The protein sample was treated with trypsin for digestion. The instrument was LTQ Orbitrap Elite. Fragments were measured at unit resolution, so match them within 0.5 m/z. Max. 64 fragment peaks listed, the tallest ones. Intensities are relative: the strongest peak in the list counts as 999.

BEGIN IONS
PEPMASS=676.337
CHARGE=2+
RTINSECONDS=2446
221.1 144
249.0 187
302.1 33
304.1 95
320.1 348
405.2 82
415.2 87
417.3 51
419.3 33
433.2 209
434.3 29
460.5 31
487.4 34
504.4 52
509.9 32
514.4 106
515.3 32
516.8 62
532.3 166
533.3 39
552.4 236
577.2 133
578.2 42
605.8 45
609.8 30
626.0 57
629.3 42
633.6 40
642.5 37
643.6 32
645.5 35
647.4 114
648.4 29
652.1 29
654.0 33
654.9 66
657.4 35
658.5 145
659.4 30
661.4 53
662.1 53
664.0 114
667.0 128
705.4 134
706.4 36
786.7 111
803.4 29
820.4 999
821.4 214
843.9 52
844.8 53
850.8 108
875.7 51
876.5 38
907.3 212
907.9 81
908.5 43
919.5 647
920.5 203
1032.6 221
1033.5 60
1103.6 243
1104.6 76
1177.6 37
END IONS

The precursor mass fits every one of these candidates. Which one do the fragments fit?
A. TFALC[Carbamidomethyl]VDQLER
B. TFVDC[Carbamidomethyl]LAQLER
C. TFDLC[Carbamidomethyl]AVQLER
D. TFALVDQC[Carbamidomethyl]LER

D, TFALVDQC[Carbamidomethyl]LER. Count of matched b and y ions: 13 for A, 7 for B, 8 for C and 18 for D.

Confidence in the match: firm
Assignments: 221.1 (a2), 249.0 (b2), 302.1 (b3-H2O), 304.1 (y2), 320.1 (b3), 405.2 (a4), 415.2 (b4-H2O), 417.3 (y3), 433.2 (b4), 434.3 (b4 M+1), 514.4 (b5-H2O), 515.3 (b5-H2O M+1), 516.8 (y8(2+)), 532.3 (b5), 533.3 (b5 M+1), 552.4 (y9(2+)), 577.2 (y4), 578.2 (y4 M+1), 626.0 (y10(2+)), 629.3 (b6-H2O), 647.4 (b6), 648.4 (b6 M+1), 705.4 (y5), 706.4 (y5 M+1), 803.4 (y6-NH3), 820.4 (y6), 821.4 (y6 M+1), 919.5 (y7), 920.5 (y7 M+1), 1032.6 (y8), 1033.5 (y8 M+1), 1103.6 (y9), 1104.6 (y9 M+1), 1177.6 (b10)